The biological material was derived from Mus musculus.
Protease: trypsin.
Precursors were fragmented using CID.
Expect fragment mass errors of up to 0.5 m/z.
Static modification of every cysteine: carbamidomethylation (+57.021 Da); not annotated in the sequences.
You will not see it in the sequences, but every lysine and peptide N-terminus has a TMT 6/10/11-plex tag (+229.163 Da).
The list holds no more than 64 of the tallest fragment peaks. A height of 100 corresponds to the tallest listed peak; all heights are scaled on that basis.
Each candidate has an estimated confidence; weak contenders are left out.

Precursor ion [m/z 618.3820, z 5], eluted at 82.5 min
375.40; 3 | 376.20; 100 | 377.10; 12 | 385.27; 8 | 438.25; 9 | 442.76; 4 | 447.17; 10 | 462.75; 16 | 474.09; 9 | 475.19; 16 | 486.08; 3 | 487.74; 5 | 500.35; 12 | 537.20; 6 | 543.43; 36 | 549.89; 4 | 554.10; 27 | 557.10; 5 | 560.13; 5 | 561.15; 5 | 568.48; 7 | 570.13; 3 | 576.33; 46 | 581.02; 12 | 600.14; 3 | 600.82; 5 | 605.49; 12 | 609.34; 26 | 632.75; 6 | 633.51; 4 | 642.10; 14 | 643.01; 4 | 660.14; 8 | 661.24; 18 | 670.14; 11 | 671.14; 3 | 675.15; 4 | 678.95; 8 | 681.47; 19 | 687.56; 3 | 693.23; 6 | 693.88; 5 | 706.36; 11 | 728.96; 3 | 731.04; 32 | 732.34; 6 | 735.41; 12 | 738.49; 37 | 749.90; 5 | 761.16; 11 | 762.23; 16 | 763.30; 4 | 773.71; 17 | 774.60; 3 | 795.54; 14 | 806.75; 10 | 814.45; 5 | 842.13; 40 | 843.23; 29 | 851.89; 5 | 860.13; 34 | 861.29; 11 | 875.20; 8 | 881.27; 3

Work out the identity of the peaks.
376.20 y1 +K
447.17 y2 +A
438.25 y6++
731.04 y9++ +VEK
795.54 y10++ +E
738.49 b14+++
681.47 y8++ or y12-H2O+++
377.10 y1 isotope

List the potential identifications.
DVIIVDSGKIEVEKPFAIAK (prob. 0.99)

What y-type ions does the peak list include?
y1, y2, y6, y9 and y10.

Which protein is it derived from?
Peptidyl-prolyl cis-trans isomerase B (Ppib, P24369), residues 196 to 215.

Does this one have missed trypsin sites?
The number of missed sites is 1: after K9.

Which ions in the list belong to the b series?
b14.